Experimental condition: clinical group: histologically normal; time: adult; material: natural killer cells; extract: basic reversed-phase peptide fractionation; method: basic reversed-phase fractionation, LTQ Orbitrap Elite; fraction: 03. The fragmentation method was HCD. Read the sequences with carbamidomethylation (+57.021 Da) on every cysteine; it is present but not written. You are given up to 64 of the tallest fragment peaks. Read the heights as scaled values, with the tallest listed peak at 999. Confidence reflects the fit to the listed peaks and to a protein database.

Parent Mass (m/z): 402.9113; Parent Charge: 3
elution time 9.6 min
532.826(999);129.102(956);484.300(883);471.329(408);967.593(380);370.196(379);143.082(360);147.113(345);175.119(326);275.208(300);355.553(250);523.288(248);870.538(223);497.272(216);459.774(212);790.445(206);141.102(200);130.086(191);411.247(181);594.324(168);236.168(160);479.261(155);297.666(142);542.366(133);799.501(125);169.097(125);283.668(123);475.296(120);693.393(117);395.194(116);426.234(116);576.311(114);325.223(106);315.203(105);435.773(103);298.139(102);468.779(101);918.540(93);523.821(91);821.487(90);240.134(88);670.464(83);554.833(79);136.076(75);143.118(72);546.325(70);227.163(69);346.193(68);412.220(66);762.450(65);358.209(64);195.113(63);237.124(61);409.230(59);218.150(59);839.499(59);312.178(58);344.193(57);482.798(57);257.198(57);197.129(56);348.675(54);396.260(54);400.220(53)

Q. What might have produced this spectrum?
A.
- AAPPAEKAPVKK (99%)

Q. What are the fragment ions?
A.
129.102  y1-H2O
130.086  y1-NH3
141.102  internal-AP-CO
143.082  b2
147.113  y1
169.097  internal-AP
195.113  internal-PP
197.129  internal-PV
236.168  y4++
240.134  b3
257.198  y2-H2O
275.208  y2
298.139  internal-PAE
325.223  internal-PVK
355.553  y10+++
395.194  internal-PPAE
396.260  internal-KAPV
400.220  internal-AEKA
426.234  internal-PAEK
435.773  y8++
471.329  y4
475.296  y9-H2O++
484.300  y9++
497.272  internal-PAEKA
523.288  internal-PPAEK
523.821  y10-H2O++
532.826  y10++
542.366  y5
594.324  internal-PPAEKA
670.464  y6
799.501  y7
870.538  y8
967.593  y9